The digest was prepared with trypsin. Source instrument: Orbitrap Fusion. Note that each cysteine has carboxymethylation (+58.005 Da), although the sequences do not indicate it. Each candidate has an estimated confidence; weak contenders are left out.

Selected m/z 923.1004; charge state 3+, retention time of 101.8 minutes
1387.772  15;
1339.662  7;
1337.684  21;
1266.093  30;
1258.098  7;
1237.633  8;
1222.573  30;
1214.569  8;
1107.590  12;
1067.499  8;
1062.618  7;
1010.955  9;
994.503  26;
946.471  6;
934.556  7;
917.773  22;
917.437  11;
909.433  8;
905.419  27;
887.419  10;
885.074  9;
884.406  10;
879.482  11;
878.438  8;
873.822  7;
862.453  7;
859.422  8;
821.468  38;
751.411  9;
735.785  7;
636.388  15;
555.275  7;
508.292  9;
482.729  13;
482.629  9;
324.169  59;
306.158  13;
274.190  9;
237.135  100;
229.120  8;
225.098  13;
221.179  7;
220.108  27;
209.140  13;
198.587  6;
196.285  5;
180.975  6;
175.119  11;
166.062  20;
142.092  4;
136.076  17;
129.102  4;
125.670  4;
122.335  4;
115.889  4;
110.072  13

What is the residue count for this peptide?
It has 24 residues.

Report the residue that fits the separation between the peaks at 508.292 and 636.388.
A gap of 128.096 fits lysine (K), residue mass 128.095.

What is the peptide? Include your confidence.
VHSPSGALEECYVTEIDQDKYAVR
Reliability: near certain

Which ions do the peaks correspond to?
y1 = 175.119 | y2 = 274.190 | y4 = 508.292 | y5 = 636.388 | y6 = 751.411 | y7 = 879.482 | y8 = 994.503 | y9 = 1107.590 | y11 = 1337.684 | y21^2 = 1222.573 | y22^2 = 1266.093 | b2 = 237.135 | b3 = 324.169 | b9 = 878.438 | b16^2 = 887.419 | y7-NH3 = 862.453 | b3-H2O = 306.158 | a2 = 209.140 | parent-NH3^3 = 917.437 | int(HS) = 225.098 | int(ID) = 229.120 | immonium H = 110.072 | immonium Y = 136.076 | parent-NH3^3 M+1 = 917.773

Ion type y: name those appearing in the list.
y1, y2, y4, y5, y6, y7, y8, y9, y11, y21 and y22.

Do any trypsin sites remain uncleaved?
The missed-cleavage count is 1, with no cut after K20.

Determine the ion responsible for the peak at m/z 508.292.
The peak at m/z 508.292 belongs to y4, i.e. the last 4 residues (YAVR), charge 1+.

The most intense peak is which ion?
Assignment for m/z 237.135: b2, i.e. the first 2 residues (VH), charge 1+.